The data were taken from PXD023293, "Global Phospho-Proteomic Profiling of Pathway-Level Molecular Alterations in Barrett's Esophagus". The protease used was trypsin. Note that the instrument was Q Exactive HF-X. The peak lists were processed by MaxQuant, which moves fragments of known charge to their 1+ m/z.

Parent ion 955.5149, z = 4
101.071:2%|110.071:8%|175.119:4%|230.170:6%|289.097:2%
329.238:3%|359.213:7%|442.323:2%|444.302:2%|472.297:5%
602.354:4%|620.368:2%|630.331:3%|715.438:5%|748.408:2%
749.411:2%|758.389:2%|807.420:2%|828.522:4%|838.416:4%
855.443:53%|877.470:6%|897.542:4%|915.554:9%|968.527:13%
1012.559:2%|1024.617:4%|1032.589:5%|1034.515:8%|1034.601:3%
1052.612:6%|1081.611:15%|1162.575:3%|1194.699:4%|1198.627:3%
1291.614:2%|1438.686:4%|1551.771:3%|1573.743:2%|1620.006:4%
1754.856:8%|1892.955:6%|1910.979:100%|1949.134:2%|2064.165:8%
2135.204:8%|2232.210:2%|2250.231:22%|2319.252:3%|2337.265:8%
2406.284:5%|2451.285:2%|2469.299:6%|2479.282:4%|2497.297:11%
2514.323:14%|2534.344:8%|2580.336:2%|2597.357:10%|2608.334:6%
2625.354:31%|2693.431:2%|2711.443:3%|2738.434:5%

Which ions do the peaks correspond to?
y1: 175.12
y5: 630.33
y6: 758.39
y7: 855.44
y8: 968.53
y9: 1081.61
y10: 1194.70
b1: 329.24
b2: 442.32
b3: 602.35
b4: 715.44
b5: 828.52
b6: 915.55
b7: 1052.61
b10: 1620.01
b13: 1949.13
b14: 2064.17
b14²⁺: 1032.59
b15: 2135.20
b16: 2250.23
b17: 2337.27
b18: 2497.30
b19: 2625.35
b20: 2738.43
y7-NH3: 838.42
b6-H2O: 897.54
b7-H2O: 1034.60
b16-H2O: 2232.21
b17-H2O: 2319.25
b18-H2O: 2479.28
b19-NH3: 2608.33
a7: 1024.62
a18: 2469.30
a19: 2597.36
internal C[+57.0215]Q: 289.10
Imm-Q: 101.07
Imm-H: 110.07
intact tag: 230.17

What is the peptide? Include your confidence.
[+229.1629]-VIC[+57.0215]ILSHPIK[+229.1629]NTNDAN[+0.9840]SC[+57.0215]QIIIPQNQVNR - 0.95

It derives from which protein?
Rab GDP dissociation inhibitor beta (GDI2, P50395), residues 300 to 328.